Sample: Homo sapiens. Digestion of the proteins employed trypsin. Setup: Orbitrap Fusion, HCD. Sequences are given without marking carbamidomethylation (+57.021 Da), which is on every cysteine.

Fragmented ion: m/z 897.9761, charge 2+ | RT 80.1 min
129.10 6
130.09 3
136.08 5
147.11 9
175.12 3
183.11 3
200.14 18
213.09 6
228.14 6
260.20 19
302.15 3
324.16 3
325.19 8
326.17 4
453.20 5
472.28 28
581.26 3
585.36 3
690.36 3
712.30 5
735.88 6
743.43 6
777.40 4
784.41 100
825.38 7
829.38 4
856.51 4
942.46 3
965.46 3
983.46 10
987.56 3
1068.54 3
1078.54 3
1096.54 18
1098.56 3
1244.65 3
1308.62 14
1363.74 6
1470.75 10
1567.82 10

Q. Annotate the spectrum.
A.
| m/z | ion |
|---|---|
| 147.11 | y1 |
| 260.20 | y2 |
| 472.28 | y4 |
| 585.36 | y5 |
| 743.43 | y7 |
| 856.51 | y8 |
| 987.56 | y9 |
| 1244.65 | y11 |
| 1470.75 | y13 |
| 735.88 | y13(2+) |
| 1567.82 | y14 |
| 784.41 | y14(2+) |
| 228.14 | b2 |
| 325.19 | b3 |
| 129.10 | y1-H2O |
| 130.09 | y1-NH3 |
| 200.14 | a2 |
| 213.09 | int(PD) |
| 324.16 | int(PPE) |
| 326.17 | int(LPD) |
| 453.20 | int(PPEE) |
| 581.26 | int(PPEEQ) |
| 712.30 | int(PPEEQM) |

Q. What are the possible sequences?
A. NLPPEEQMISALPDIK [firm, 99%]